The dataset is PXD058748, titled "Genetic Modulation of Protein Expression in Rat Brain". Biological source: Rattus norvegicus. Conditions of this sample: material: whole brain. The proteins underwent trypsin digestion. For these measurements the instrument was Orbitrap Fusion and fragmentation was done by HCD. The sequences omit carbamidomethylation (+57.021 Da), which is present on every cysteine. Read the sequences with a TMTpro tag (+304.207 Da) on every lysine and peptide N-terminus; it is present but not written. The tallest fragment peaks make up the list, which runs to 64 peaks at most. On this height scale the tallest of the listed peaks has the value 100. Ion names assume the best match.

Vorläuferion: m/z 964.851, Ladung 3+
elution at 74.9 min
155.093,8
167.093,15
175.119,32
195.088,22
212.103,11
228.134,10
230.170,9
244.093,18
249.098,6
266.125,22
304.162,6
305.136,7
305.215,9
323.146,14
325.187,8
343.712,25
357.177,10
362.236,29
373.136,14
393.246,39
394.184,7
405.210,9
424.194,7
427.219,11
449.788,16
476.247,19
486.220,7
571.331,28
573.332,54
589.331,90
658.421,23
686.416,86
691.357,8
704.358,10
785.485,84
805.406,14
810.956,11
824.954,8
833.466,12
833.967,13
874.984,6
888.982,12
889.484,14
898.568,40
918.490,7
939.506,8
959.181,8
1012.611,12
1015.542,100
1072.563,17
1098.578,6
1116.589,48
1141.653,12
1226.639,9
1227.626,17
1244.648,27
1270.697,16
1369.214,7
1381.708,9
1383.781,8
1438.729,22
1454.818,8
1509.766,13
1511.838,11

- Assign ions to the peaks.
  167.09 (internal GH-CO), 175.12 (y1+), 195.09 (internal GH), 212.10 (internal PN), 228.13 (internal NI), 244.09 (internal NE), 266.13 (internal HQ), 304.16 (y2+), 305.22 (cleaved tag), 323.15 (internal GHQ), 325.19 (internal PNI), 357.18 (internal LNE), 362.24 (b1+), 373.14 (internal NEE), 394.18 (internal AGHQ), 405.21 (y3+), 424.19 (internal GHQT), 427.22 (internal PITD), 476.25 (y4+), 486.22 (internal LNEE), 573.33 (b3+), 589.33 (y5+), 658.42 (a4+), 686.42 (b4+), 691.36 (y12++), 704.36 (y6+), 785.49 (b5+), 805.41 (y7+), 824.95 (b13++), 888.98 (b14++), 889.48 (b14++ M+1), 898.57 (b6+), 918.49 (y8+), 939.51 (b15++), 959.18 (p-NH3+++), 1012.61 (b7+), 1015.54 (y9+), 1098.58 (y10-H2O+), 1116.59 (y10+), 1141.65 (b8+), 1226.64 (y11-H2O+), 1227.63 (y11-NH3+), 1244.65 (y11+), 1270.70 (b9+), 1381.71 (y12+), 1383.78 (b10+), 1438.73 (y13+), 1454.82 (b11+), 1509.77 (y14+), 1511.84 (b12+)

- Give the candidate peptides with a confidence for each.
  1) GPNIVLNEELAGHQTPITDIATER, 99%

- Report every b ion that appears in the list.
  b1, b3, b4, b5, b6, b7, b8, b9, b10, b11, b12, b13, b14 and b15.